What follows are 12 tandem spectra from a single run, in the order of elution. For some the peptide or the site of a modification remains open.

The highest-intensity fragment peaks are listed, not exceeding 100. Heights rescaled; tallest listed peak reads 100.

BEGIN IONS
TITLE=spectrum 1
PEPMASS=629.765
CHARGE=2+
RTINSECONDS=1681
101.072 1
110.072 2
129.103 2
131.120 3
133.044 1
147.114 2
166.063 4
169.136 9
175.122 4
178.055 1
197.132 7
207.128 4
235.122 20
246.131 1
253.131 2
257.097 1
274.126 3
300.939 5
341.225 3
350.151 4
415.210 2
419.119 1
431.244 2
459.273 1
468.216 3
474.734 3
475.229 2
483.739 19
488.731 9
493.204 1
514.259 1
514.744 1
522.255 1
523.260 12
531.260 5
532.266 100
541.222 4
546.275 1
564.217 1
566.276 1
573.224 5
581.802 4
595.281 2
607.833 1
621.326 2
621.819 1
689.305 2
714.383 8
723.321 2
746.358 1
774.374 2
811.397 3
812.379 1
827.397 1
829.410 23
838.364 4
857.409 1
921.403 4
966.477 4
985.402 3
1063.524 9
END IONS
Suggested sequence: IC(cam)M(ox)DQC(cam)M(ox)IR [0.90]
Mods: carbamidomethylation on C2, oxidation on M3, carbamidomethylation on C6 and oxidation on M7
Bond coverage: 5 of 8
Fragment assignments: y1 175.122, y4 595.281, y6 838.364, y7 985.402, y7++ 493.204, y8++ 573.224, b2 274.126, y7-CH4SO 921.403, y8-CH4SO++ 541.222, y8-H2O++ 564.217, a2 246.131, Imm-Q 101.072, Imm-C(cam) 133.044

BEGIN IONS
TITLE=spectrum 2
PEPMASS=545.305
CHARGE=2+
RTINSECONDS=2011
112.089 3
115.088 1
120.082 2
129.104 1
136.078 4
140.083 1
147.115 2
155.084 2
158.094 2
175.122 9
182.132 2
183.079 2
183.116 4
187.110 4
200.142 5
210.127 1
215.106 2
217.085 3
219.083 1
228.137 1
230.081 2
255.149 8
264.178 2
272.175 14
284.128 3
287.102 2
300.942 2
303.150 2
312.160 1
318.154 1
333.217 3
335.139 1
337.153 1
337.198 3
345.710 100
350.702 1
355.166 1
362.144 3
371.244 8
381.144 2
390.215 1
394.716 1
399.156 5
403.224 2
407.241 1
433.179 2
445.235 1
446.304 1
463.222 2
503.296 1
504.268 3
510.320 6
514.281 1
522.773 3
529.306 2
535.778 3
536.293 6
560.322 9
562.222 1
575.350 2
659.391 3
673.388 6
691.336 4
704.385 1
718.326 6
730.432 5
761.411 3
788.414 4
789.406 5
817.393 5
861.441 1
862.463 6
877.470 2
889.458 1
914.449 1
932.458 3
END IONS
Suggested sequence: QVTGEEISVK [0.90]
Mods: none
Bond coverage: 7 of 9
Fragment assignments: y1 147.115, y3 333.217, y4 446.304, y5 575.350, y6 704.385, y7 761.411, y8 862.463, b2 228.137, y1-H2O 129.104, b2-H2O 210.127, b3-NH3 312.160, a2 200.142, p-H2O++ 536.293
Probably co-isolated: DVM(ox)AVGISQR, 2+, precursor 546.29. Ions: y1 175.122, b2 215.106, b3 362.144, y3 390.215, b4 433.179, y5 560.322, y6 659.391, y7 730.432, y8 877.470

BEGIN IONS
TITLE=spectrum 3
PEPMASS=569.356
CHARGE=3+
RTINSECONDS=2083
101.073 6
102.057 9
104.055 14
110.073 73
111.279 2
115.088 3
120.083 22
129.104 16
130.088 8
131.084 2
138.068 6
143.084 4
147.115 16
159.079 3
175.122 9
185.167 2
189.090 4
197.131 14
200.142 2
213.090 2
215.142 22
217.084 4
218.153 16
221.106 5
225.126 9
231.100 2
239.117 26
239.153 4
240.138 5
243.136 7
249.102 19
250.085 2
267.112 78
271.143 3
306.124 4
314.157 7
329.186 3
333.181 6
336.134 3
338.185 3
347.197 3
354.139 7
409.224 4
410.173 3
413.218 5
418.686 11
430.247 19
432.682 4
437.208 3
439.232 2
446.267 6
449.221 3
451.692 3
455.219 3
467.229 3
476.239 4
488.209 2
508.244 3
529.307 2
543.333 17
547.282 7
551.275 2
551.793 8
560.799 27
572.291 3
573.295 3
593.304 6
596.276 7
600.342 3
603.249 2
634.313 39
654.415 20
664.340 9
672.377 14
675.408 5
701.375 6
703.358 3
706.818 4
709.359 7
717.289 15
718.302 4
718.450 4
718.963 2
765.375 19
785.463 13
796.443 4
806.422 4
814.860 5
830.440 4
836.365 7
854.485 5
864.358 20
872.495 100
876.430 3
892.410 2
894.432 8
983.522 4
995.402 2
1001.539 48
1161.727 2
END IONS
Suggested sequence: AAQKPIVSRPITSPIK [0.90]
Mods: none
Bond coverage: 6 of 15
Fragment assignments: y1 147.115, y12++ 654.415, b2 143.084, b3 271.143, b11 1161.727, b13++ 675.408, y1-H2O 129.104, y1-NH3 130.088, b5-NH3++ 240.138, a2 115.088, Imm-Q 101.073
Probably co-isolated: HESLELPASR, 2+, precursor 569.80. Ions: y1 175.122, b2 267.112, y4 430.247, b4 467.229, y5 543.333, b5 596.276, y6 672.377, b6 709.359, y7 785.463, y8 872.495, y9 1001.539

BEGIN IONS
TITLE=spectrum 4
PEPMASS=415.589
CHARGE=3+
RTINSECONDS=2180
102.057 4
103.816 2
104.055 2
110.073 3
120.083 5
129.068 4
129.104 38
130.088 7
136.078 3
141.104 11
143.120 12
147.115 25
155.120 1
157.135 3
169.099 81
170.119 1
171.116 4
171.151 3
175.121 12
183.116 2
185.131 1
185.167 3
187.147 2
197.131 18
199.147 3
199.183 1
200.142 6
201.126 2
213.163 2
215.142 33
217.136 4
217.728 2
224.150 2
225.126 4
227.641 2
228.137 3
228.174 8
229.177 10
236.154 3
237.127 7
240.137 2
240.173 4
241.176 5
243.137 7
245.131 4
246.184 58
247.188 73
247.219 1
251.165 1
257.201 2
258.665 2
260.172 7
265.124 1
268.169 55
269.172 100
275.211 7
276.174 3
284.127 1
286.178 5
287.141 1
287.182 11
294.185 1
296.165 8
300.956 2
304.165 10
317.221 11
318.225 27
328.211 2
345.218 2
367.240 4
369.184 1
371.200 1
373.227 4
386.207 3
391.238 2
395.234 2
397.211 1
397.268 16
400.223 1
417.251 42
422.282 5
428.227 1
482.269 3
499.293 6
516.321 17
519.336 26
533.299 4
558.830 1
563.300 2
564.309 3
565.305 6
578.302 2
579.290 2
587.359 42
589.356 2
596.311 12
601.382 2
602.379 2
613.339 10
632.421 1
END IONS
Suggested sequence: KQEINLPFKK [0.90]
Mods: none
Bond coverage: 8 of 9
Source protein: DNA-directed RNA polymerase subunit beta' (rpoC, A0A2R7ZTM7)
Fragment assignments: y1 147.115, y2 275.211, y3 422.282, y4 519.336, y4++ 260.172, y5 632.421, y9++ 558.830, b3 386.207, b4 499.293, b5 613.339, y1-H2O 129.104, y1-NH3 130.088, y2-H2O 257.201, b2-NH3 240.137, b3-NH3 369.184, b4-NH3 482.269, b5-NH3 596.311, Imm-E 102.057, Imm-F 120.083

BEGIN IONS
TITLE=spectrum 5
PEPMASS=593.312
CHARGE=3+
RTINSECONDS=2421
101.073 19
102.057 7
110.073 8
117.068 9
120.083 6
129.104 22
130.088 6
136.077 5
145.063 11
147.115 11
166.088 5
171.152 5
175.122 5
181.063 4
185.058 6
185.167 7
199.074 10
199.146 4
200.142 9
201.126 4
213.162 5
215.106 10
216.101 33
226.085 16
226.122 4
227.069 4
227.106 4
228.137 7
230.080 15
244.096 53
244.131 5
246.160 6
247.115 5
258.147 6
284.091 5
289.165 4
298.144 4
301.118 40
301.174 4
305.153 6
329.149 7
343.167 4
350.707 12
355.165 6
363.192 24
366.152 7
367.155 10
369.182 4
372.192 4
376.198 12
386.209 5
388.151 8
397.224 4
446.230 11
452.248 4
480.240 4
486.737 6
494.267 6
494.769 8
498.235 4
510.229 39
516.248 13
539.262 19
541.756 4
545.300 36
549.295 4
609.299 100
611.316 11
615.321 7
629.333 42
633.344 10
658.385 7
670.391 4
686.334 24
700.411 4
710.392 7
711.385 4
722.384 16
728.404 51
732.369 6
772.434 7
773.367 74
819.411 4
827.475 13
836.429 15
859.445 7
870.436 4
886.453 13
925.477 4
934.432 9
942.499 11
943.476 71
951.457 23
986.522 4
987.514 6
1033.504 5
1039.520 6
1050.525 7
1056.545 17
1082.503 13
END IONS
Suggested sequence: GSQDKIVVDNIVM(ox)SEK [0.99]
Mods: oxidation on M13
Bond coverage: 12 of 15
Source protein: FMN-binding protein (MX635_08755, A0AAW8RBX1)
Fragment assignments: y1 147.115, y3 363.192, y4 510.229, y5 609.299, y5++ 305.153, y6 722.384, y7 836.429, y8 951.457, y9 1050.525, b2 145.063, b4 388.151, b5 516.248, b6 629.333, b7 728.404, b8 827.475, b9 942.499, b10 1056.545, y1-H2O 129.104, y1-NH3 130.088, y2-H2O 258.147, y4-CH4SO 446.230, y5-CH4SO 545.300, y6-CH4SO 658.385, y7-CH4SO 772.434, y8-NH3 934.432, y9-CH4SO 986.522, y9-NH3 1033.504, b5-H2O 498.235, b7-H2O 710.392, b9-NH3 925.477, b10-NH3 1039.520, a2 117.068, a7 700.411, int(VDN) 329.149, int(DNI) 343.167, int(QDK) 372.192, Imm-Q 101.073, Imm-E 102.057
Probably co-isolated: NEGLSFYSNR, 2+, precursor 593.78. Ions: y1 175.122, b2 244.096, y2 289.165, b3 301.118, y3 376.198, y4 539.262, y5 686.334, y6 773.367, y7 886.453, y8 943.476

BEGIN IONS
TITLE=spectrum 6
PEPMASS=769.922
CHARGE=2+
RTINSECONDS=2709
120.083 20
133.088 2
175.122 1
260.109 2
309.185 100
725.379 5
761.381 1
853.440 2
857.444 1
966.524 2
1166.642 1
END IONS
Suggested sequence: AMGLSLLQPSHASAR [0.90]
Mods: none
Bond coverage: 6 of 14
Fragment assignments: y1 175.122, y7 725.379, y8 853.440, y9 966.524, y11 1166.642, b3 260.109

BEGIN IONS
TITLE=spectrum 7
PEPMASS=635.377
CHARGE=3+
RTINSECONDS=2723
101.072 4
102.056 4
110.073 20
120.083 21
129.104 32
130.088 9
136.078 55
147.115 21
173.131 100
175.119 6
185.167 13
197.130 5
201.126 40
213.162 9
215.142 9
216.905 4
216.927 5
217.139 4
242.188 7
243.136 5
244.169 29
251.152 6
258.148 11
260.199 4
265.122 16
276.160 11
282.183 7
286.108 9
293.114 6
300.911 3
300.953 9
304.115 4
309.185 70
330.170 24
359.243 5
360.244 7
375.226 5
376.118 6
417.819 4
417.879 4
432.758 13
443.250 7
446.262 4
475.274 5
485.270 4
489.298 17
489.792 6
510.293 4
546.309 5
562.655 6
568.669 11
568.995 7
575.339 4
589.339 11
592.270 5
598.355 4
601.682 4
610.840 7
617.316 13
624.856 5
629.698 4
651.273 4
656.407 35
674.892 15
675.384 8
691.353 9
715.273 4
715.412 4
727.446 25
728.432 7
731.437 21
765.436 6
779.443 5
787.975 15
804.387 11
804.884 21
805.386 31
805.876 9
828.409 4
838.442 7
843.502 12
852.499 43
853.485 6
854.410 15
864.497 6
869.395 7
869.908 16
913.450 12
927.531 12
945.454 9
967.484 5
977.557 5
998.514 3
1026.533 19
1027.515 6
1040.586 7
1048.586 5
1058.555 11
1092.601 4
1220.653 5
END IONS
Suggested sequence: TVEILKQDLHAPLAVEK [0.99]
Mods: none
Bond coverage: 14 of 16
Source protein: ATP synthase subunit alpha (atpA, A0A2R7ZYM2)
Fragment assignments: y1 147.115, y2 276.160, y3 375.226, y4 446.262, y6 656.407, y7 727.446, y8 864.497, y8++ 432.758, y9++ 489.298, y10 1092.601, y11 1220.653, y11++ 610.840, y12++ 674.892, y13++ 731.437, y14++ 787.975, y15++ 852.499, y15+++ 568.669, b2 201.126, b3 330.170, b4 443.250, b8 927.531, b9 1040.586, b10++ 589.339, b11++ 624.856, b14++ 765.436, y1-H2O 129.104, y1-NH3 130.088, y2-H2O 258.148, y14-NH3++ 779.443, y15-H2O++ 843.502, a2 173.131, p-NH3+++ 629.698, int(EI-CO) 215.142, int(LK) 242.188, int(EI) 243.136, int(LH) 251.152, int(APL) 282.183, Imm-Q 101.072, Imm-E 102.056, Imm-H 110.073

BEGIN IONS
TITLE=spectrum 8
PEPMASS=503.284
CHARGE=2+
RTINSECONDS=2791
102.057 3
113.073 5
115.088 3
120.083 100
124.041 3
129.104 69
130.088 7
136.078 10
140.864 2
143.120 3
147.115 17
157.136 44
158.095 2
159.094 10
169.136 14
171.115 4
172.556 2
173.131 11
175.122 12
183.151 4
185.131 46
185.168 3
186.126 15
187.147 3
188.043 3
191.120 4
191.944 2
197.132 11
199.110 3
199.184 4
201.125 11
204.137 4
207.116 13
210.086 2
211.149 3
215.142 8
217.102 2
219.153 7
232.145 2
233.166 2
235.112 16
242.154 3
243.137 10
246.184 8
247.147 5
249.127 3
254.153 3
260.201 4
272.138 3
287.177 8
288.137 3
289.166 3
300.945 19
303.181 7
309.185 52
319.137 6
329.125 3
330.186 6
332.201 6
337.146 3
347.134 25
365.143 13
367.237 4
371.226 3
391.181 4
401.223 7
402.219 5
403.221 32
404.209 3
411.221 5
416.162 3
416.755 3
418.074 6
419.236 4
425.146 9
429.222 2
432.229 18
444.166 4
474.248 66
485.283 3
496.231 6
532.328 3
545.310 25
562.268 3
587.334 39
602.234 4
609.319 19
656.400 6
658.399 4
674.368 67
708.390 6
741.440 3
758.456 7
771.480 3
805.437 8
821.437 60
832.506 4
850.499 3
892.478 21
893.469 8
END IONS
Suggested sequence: LSPVLAM(ox)MK [0.50] / LSPVLAMM(ox)K [0.40]
The site of the modification is ambiguous.
Fragment assignments, taking the likeliest candidate: y1 147.115, y4 496.231, y5 609.319, y6 708.390, y7 805.437, y7++ 403.221, y8 892.478, b2 201.125, y1-H2O 129.104, y1-NH3 130.088, y7-CH4SO 741.440, y7-CH4SO++ 371.226, a2 173.131

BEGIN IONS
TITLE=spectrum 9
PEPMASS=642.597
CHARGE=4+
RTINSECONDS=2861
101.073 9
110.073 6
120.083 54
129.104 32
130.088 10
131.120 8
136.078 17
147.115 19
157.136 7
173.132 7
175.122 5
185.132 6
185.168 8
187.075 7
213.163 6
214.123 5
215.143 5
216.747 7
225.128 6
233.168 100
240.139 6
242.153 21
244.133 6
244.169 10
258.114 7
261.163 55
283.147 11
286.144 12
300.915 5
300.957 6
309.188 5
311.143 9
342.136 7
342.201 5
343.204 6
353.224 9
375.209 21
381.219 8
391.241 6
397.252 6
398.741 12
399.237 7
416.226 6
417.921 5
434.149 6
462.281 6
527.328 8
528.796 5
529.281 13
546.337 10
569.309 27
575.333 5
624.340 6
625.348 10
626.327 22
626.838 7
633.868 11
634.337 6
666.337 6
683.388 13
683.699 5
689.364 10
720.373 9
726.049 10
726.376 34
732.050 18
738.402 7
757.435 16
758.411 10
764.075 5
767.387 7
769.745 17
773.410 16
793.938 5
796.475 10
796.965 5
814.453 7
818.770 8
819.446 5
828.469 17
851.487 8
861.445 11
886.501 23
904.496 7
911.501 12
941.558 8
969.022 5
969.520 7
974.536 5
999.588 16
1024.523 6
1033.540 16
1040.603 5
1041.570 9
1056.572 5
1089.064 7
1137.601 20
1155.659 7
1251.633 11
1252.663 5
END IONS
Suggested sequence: IFIQEESEKLVNPEDIHSQAIK [0.99]
Mods: none
Bond coverage: 13 of 21
Source protein: ATP-dependent protease ATPase subunit HslU (hslU, A0AAW8RD43)
Fragment assignments: y1 147.115, y5 546.337, y6 683.388, y6++ 342.201, y7 796.475, y7++ 398.741, y8 911.501, y10 1137.601, y10++ 569.309, y11 1251.633, y11++ 626.327, y16++ 904.496, y17++ 969.022, y18++ 1033.540, y18+++ 689.364, y19+++ 732.050, y20+++ 769.745, y21+++ 818.770, b2 261.163, y1-H2O 129.104, y1-NH3 130.088, y18-H2O++ 1024.523, y19-NH3++ 1089.064, a2 233.168, int(PED) 342.136, Imm-Q 101.073, Imm-H 110.073, Imm-F 120.083, y17++ 13C 969.520

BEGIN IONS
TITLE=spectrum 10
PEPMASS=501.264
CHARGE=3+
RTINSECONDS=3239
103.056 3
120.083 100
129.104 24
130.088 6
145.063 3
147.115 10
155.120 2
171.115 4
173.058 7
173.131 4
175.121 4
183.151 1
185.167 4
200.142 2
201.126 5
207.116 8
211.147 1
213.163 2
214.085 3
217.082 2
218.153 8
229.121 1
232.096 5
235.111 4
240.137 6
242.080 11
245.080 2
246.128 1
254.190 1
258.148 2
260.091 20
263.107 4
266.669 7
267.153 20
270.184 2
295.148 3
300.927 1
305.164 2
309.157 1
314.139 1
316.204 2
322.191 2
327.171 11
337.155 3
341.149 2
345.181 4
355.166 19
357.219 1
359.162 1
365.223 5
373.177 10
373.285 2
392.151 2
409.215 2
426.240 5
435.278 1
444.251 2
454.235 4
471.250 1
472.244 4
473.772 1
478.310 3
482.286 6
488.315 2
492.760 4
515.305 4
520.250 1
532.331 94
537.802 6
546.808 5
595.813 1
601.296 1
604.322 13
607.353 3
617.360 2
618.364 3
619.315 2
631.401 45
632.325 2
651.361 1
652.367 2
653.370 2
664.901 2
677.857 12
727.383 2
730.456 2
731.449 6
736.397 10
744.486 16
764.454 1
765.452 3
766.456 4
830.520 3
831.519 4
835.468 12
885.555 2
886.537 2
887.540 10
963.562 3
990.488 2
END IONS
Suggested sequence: FFDEKVEELFAK [0.99]
Mods: none
Bond coverage: 11 of 11
Fragment assignments: y1 147.115, y2 218.153, y3 365.223, y4 478.310, y5 607.353, y6 736.397, y7 835.468, y8 963.562, y8++ 482.286, y9++ 546.808, y10++ 604.322, y11++ 677.857, b2 295.148, y1-H2O 129.104, y1-NH3 130.088, y2-H2O 200.142, y2-NH3 201.126, y8-NH3++ 473.772, y9-H2O++ 537.802, y10-NH3++ 595.813, a2 267.153, int(DEK-H2O) 355.166, int(EKV) 357.219, int(DEK) 373.177, int(FDE) 392.151, int(VEEL) 471.250, int(DEKV) 472.244, int(FDEK) 520.250, Imm-F 120.083

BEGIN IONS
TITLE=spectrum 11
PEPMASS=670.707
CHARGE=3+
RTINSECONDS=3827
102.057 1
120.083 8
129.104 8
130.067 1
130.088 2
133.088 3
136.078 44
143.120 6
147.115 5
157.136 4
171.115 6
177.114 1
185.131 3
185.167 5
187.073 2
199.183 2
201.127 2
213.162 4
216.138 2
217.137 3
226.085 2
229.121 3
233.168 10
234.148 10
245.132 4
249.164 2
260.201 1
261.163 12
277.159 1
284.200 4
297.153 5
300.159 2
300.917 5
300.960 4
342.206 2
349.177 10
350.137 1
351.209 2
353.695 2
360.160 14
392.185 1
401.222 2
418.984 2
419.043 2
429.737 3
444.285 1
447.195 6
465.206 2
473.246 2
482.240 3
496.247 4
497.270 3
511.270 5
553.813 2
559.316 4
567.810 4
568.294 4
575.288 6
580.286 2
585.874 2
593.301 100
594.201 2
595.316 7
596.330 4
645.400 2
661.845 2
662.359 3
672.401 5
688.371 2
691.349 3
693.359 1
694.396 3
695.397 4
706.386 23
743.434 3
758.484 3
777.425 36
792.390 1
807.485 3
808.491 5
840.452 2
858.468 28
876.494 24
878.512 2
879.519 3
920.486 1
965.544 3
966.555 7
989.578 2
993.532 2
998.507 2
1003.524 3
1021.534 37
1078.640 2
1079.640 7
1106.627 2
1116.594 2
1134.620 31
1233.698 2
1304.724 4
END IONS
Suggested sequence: KTTLDLADYLVAIPFDSK [0.99]
Mods: none
Bond coverage: 15 of 17
Fragment assignments: y1 147.115, y2 234.148, y3 349.177, y4 496.247, y5 593.301, y5++ 297.153, y6 706.386, y6++ 353.695, y7 777.425, y8 876.494, y9 989.578, y15++ 840.452, b4 444.285, b5 559.316, b6 672.401, b7 743.434, b8 858.468, b8++ 429.737, b9 1021.534, b9++ 511.270, b10 1134.620, b10++ 567.810, b11 1233.698, b12 1304.724, y1-H2O 129.104, y1-NH3 130.088, y2-H2O 216.138, y5-H2O 575.288, y6-H2O 688.371, b9-H2O 1003.524, a9 993.532, a10 1106.627, int(VA-CO) 143.120, int(LA-CO) 157.136, int(VA) 171.115, int(LA) 185.131, int(LV-CO) 185.167, int(AD) 187.073, int(LD-CO) 201.127, int(LV) 213.162, int(PF-CO) 217.137, int(LD) 229.121, int(PF) 245.132, int(YL-CO) 249.164, int(YL) 277.159, int(LVA) 284.200, int(DLA) 300.159, int(LDL) 342.206, int(ADY) 350.137, int(PFD) 360.160, int(DYL) 392.185, int(PFDS) 447.195, int(IPFD) 473.246, Imm-F 120.083, Imm-Y 136.078

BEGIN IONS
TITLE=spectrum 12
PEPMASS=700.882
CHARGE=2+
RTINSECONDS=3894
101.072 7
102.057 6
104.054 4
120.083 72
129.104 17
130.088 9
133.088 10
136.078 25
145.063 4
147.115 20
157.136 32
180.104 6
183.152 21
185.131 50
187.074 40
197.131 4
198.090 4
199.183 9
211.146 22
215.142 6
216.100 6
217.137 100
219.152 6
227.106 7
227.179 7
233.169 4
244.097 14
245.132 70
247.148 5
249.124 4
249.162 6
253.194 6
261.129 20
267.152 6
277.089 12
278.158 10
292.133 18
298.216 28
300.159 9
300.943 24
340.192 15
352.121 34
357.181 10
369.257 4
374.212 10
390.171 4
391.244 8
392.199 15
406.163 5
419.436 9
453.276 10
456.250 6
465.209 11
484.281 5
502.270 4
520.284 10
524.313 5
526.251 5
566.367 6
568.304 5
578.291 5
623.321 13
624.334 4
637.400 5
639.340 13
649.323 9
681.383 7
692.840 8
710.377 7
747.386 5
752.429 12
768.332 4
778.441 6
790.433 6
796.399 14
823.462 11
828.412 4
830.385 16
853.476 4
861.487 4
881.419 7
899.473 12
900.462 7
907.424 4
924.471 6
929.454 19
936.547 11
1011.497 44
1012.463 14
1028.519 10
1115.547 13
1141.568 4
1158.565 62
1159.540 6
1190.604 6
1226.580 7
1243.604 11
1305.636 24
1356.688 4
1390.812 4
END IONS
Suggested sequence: ALLADPELLLM(ox)EG [0.99]
Mods: oxidation on M11
Bond coverage: 8 of 12
Fragment assignments: y3 352.121, y4 465.209, y5 578.291, b2 185.131, b3 298.216, b4 369.257, b5 484.281, b7 710.377, b8 823.462, b9 936.547, y2-H2O 187.074, y8-CH4SO 853.476, y8-H2O 899.473, a2 157.136, Imm-E 102.057, Imm-M 104.054

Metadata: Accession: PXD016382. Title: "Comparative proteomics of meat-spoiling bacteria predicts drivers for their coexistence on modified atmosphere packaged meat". Digested with trypsin. The instrument was Q Exactive HF-X, and the fragmentation method was HCD.